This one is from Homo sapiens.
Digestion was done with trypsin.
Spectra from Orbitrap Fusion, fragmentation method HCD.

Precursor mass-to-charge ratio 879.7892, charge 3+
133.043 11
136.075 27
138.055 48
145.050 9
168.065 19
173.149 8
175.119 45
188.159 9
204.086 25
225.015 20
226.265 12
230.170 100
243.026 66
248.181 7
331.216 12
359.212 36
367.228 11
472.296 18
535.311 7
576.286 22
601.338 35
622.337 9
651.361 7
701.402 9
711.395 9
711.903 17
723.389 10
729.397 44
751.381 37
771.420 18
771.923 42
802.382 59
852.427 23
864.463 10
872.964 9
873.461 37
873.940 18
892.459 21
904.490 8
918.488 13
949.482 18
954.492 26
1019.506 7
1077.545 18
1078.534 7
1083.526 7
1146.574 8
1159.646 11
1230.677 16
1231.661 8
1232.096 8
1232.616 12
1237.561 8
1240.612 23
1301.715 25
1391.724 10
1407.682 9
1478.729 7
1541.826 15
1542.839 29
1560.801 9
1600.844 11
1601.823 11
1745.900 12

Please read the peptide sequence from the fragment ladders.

Taking the precursor at m/z 879.7892 with its charge of 3+, we get a neutral mass of 2636.346 Da.

y ladder, starting at 19.018 for water plus a proton, read from the C-terminus:
y1 175.119: +156.101 = R
y ion 576.286: +401.167 = a gap, left open
y ion 802.382: +226.096 = possibly E + P
y ion 1159.646: +357.264 = K(+229.16)
y ion 1230.677: +71.031 = A
y ion 1301.715: +71.038 = A
y ion 1560.801: +259.086 = possibly C(+57.02) + V, or M + Q
y ion 1745.900: +185.099 = possibly A + N, or G + Q
Interval from the last y ion to the full peptide (MH+): 891.45 = a gap, left open

Starting from a proton (1.007), the b series reads from the N-terminus:
b1 359.212: +358.205 = E with the terminal +229.16
b2 472.296: +113.084 = L/I
b3 601.338: +129.042 = E
b4 729.397: +128.059 = Q
b5 892.459: +163.062 = Y
b6 949.482: +57.023 = G
b7 1077.545: +128.063 = Q
b8 1237.561: +160.016 = C(+57.02)
b10 1407.682: +170.121 = possibly A + V, or G + L/I

Given the precursor mass, the b ion at 1237.561 and the y ion at 1301.715 break bonds that are 99.08 apart: V

Putting the steps together: [TMT6plex]-ELEQYGQC[Carbamidomethyl]VAAK[TMT6plex][gap 226.096][gap 401.167]R. This is not a full sequence. L stands for leucine or isoleucine, which have the same mass.

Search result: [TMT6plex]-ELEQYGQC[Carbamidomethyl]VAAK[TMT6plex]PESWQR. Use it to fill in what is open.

PE accounts for the 226.096 gap (calc. 226.095).
SWQ accounts for the 401.167 gap (calc. 401.170).
The whole peptide comes to 2636.342 Da, against 2636.346 measured.

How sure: 99%
Ion assignments: 230.170 tag ion, 802.382 y_6, 175.119 y_1, 729.397 b_4, 359.212 b_1, 601.338 b_3, 136.075 Y immonium, 1301.715 y_9, 576.286 y_4, 892.459 b_5, 949.482 b_6, 1077.545 b_7, 472.296 b_2, 1230.677 y_8, 918.488 b_12^2, 331.216 a_1, 1745.900 y_13, 1159.646 y_7, 133.043 C(cam) immonium, 864.463 a_5, 701.402 a_4, 1407.682 b_10, 1560.801 y_11, 1237.561 b_8, 651.361 y_9^2, 1083.526 y_16^2